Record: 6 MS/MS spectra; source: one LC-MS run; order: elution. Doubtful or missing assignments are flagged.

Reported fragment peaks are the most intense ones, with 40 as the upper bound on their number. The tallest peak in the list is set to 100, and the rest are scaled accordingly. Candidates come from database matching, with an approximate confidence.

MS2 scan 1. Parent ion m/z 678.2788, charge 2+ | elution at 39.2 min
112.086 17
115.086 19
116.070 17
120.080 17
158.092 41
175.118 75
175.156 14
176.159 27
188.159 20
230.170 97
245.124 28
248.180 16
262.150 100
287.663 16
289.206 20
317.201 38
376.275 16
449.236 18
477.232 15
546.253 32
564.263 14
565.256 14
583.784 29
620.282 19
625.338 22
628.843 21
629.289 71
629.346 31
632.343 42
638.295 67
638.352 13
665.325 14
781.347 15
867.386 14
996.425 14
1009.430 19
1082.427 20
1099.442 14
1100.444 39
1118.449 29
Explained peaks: 175.118 is y1 +R, 262.150 is y2 +S, 565.256 is y5 +SSE, 317.201 is b1 +(tmt)-S, 477.232 is b2 +C(cam), 158.092 is y1-17, 245.124 is y2-17, 781.347 is y7-98, 546.253 is b3-98, 867.386 is b6-98, 996.425 is b7-98, 289.206 is a1, 449.236 is a2, 629.289 is parent-98(2+), 112.086 is R-17 immonium, 120.080 is F immonium, 230.170 is cleaved tag
Possible identities:
1. (tmt)-SC(cam)S(ph)FSSESR, probability 0.35
2. (tmt)-SC(cam)SFS(ph)SESR, probability 0.30
3. (tmt)-SC(cam)SFSS(ph)ESR, probability 0.30
The peaks do not settle the modification site.

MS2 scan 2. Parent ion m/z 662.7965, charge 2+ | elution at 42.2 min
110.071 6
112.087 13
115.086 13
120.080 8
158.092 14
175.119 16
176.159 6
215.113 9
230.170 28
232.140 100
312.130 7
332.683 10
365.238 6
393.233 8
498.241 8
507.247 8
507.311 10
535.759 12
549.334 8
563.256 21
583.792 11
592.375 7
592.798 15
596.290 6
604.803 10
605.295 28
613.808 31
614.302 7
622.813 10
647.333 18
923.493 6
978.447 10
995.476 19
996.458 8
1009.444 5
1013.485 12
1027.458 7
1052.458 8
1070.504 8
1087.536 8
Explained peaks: 175.119 is y1 +R, 232.140 is y2 +G, 393.233 is b1 +(tmt)-Y, 549.334 is b2 +R, 158.092 is y1-17, 215.113 is y2-17, 563.256 is y5-98, 647.333 is b3-17, 995.476 is b6-98, 498.241 is b6-98(2+), 365.238 is a1, 613.808 is parent-98(2+), 112.087 is R-17 immonium, 120.080 is F immonium, 230.170 is cleaved tag
Possible identities:
1. (tmt)-YRDS(ph)FDGR, probability 0.99

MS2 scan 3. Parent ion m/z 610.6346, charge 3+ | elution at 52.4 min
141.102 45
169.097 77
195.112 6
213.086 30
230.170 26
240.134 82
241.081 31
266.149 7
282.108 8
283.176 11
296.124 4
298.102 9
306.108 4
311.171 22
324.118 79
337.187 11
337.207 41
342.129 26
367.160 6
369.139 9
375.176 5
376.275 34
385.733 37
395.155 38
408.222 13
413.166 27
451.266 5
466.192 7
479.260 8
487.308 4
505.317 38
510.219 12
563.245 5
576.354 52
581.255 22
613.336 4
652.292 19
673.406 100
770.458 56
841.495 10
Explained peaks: 376.275 is y1 +K(tmt), 505.317 is y2 +E, 576.354 is y3 +A, 673.406 is y4 +P, 337.207 is y4(2+), 770.458 is y5 +P, 385.733 is y5(2+), 841.495 is y6 +A, 487.308 is y2-18, 241.081 is b2-98, 342.129 is b3-98, 413.166 is b4-98, 510.219 is b5-98, 581.255 is b6-98, 652.292 is b7-98, 141.102 is int AP-28, 169.097 is int AP, 195.112 is int PP, 240.134 is int APA, 266.149 is int APP, 311.171 is int APAA, 337.187 is int PAAP, 408.222 is int PAAPA, 479.260 is int PAAPAA, 230.170 is cleaved tag
Possible identities:
1. (ac)-S(ph)ETAPAAPAAAPPAEK(tmt), probability 0.65
2. (ac)-SET(ph)APAAPAAAPPAEK(tmt), probability 0.35
The peaks do not settle the modification site.

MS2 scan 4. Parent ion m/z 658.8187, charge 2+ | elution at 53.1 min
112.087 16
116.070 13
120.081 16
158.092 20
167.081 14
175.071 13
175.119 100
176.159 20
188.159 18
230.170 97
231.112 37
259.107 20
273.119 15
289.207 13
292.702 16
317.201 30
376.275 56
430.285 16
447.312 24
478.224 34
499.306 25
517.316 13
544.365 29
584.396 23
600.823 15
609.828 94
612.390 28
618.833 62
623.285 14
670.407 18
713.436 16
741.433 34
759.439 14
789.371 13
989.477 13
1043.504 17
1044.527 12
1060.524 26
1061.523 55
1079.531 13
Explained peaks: 175.119 is y1 +R, 478.224 is y4 +STD, 317.201 is b1 +(tmt)-S, 430.285 is b2 +L, 158.092 is y1-17, 273.119 is y2-17, 789.371 is y7-98, 499.306 is b3-98, 612.390 is b4-98, 741.433 is b5-98, 1044.527 is b8-98, 289.207 is a1, 609.828 is parent-98(2+), 112.087 is R-17 immonium, 230.170 is cleaved tag
Possible identities:
1. (tmt)-SLS(ph)LESTDR, probability 0.90
2. (tmt)-SLSLES(ph)TDR, probability 0.05
The peaks do not settle the modification site.

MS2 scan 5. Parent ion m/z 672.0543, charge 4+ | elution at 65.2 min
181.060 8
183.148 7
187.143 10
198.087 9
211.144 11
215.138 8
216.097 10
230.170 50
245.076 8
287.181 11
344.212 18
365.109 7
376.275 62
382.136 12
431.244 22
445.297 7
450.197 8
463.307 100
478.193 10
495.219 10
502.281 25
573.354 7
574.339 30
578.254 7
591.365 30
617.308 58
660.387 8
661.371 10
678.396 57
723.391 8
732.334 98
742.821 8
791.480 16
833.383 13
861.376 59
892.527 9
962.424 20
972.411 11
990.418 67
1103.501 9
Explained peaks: 376.275 is y1 +K(tmt), 463.307 is y2 +S, 591.365 is y3 +Q, 678.396 is y4 +S, 791.480 is y5 +L, 892.527 is y6 +T, 344.212 is b1 +(tmt)-N, 431.244 is b2 +S, 502.281 is b3 +A, 617.308 is b4 +D, 732.334 is b5 +D, 861.376 is b6 +E, 990.418 is b7 +E, 1103.501 is b8 +L, 445.297 is y2-18, 573.354 is y3-18, 574.339 is y3-17, 287.181 is y3-18(2+), 660.387 is y4-18, 661.371 is y4-17, 972.411 is b7-18, 833.383 is a6, 962.424 is a7, 187.143 is int LT-28, 198.087 is int SQ-18, 215.138 is int LT, 216.097 is int SQ, 245.076 is int DE, 382.136 is int S(ph)LT, 495.219 is int S(ph)LTL, 230.170 is cleaved tag
Possible identities:
1. (tmt)-NSADDEELT(ph)NDS(ph)LTLSQSK(tmt), probability 0.85
2. (tmt)-NSADDEELTNDS(ph)LT(ph)LSQSK(tmt), probability 0.05
The peaks do not settle the modification site.

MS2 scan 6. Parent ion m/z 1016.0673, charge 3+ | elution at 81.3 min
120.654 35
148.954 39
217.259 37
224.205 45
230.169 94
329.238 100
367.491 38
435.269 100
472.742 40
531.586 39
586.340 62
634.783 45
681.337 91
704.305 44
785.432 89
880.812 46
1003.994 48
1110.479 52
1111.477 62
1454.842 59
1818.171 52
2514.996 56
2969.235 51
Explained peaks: 435.269 is y3 +FLR, 681.337 is y5 +MD, 1110.479 is y10, 329.238 is b1 +(tmt)-V, 586.340 is b3 +QE, 785.432 is b5 +AQ, 230.169 is cleaved tag, 1111.477 is y10 M+1
Possible identities:
1. (tmt)-VQEAQDS(ph)DSDS(ph)EGGAAGGEADMDFLR, probability 0.25
2. (tmt)-VQEAQDS(ph)DS(ph)DSEGGAAGGEADMDFLR, probability 0.20
3. (tmt)-VQEAQDSDS(ph)DS(ph)EGGAAGGEADMDFLR, probability 0.10
The peaks do not settle the modification site.

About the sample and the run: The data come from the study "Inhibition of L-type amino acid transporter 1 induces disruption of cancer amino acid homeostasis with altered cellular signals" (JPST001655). Species of origin: Homo sapiens. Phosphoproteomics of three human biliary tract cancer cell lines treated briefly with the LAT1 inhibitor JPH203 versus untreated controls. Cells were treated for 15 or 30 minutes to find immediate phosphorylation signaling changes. The digesting enzyme was trypsin. The measurements were made on Q Exactive.